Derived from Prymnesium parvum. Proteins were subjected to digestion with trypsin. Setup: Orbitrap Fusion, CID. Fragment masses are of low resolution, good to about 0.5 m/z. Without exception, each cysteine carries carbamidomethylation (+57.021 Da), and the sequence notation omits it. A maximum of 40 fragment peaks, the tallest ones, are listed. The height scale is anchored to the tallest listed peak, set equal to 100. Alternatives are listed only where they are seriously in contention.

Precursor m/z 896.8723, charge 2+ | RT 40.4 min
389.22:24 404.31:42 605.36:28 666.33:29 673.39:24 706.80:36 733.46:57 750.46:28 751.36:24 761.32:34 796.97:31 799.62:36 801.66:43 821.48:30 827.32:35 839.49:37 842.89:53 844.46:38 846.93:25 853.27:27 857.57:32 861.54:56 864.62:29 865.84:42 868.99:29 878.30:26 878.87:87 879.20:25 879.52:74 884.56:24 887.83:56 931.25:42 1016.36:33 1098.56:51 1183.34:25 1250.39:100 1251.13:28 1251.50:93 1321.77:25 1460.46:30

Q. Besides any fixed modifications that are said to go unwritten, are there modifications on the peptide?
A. No reportable modification.

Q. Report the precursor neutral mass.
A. 1791.730 Da, which is the difference m/z − 1.00728 multiplied by 2.

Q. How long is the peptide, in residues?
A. It contains 18 residues.

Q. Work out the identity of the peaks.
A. 404.31 [y4]; 733.46 [y7 +EEA]; 1250.39 [y12]; 761.32 [y15^2 +AEA]; 796.97 [y16^2 +A]; 861.54 [y17^2 +E]; 931.25 [b10]; 1460.46 [b15]; 887.83 [p-H2O^2]

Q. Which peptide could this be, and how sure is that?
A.
1. AEAAEASEDGEEEAASAR [99%]